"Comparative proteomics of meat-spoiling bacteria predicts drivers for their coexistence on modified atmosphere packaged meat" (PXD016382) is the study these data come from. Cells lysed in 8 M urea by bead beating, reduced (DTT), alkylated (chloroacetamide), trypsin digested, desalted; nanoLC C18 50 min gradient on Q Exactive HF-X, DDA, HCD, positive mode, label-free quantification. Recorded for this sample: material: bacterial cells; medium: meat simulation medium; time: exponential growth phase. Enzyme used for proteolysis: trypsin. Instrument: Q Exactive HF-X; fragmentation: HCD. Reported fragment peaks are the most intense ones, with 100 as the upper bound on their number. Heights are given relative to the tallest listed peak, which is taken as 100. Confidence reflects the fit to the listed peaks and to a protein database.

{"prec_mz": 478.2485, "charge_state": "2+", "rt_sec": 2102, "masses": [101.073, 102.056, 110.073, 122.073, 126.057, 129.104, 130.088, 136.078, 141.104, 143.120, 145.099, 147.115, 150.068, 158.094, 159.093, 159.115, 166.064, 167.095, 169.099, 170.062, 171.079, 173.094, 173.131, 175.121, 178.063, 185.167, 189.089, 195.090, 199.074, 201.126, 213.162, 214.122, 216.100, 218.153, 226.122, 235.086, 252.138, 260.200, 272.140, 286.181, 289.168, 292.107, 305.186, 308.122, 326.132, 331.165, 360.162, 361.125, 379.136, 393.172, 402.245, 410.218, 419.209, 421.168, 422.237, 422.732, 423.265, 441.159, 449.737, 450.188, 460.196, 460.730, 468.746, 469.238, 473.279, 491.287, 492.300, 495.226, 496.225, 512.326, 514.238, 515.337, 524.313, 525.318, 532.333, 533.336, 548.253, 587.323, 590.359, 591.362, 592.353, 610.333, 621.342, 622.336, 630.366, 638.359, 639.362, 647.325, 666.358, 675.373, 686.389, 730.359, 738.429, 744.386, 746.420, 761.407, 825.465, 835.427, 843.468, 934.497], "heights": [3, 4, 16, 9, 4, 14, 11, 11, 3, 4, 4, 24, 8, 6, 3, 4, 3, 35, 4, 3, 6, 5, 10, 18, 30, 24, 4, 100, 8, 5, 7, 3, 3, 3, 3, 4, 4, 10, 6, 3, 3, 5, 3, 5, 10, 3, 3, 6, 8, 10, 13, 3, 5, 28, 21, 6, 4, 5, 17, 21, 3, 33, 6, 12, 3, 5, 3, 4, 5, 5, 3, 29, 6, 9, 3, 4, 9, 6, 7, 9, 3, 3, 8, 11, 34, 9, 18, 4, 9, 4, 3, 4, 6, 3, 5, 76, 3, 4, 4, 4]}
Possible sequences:
* GHMDLLNR - 0.99
Calculated monoisotopic mass: 954.4705 Da
Mass error: +12.5 ppm
Intensity explained: 38%
Precursor neutral mass: 954.482 Da
Annotated peaks: b2 (195.090), y6 (761.407), a2 (167.095), y5 (630.366), y4 (515.337), y1 (175.121), y7++ (449.737), immonium H (110.073), parent-H2O++ (469.238), b3 (326.132), y1-NH3 (158.094), y2-NH3 (272.140), b3-H2O (308.122), b4 (441.159), internal MDL (360.162), y2 (289.168), y6-NH3 (744.386)